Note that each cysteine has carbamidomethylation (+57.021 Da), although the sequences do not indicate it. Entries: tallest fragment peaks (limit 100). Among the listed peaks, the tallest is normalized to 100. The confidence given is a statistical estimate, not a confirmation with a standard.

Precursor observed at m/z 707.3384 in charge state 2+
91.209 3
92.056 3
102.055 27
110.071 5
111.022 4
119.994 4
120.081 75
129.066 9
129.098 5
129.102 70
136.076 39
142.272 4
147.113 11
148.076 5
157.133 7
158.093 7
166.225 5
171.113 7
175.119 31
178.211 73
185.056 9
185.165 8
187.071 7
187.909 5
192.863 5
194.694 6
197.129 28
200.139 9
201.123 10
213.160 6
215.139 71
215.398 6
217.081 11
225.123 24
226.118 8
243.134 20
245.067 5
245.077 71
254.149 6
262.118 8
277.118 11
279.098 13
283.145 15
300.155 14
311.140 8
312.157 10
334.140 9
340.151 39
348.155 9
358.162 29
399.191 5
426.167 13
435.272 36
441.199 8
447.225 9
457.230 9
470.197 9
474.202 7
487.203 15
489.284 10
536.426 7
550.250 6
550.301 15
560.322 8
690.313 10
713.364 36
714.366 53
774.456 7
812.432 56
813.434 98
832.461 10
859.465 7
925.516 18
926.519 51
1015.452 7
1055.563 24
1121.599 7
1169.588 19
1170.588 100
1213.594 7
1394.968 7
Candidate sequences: no confident match
Neutral mass: 1412.662 Da

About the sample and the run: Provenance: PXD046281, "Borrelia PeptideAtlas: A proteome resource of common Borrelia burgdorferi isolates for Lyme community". The biological material was derived from Borreliella burgdorferi. Conditions of this sample: run type: fraction series; strain: B31-5A4; extract: total proteome, high pH reversed-phase fractionation; fraction: fraction 14.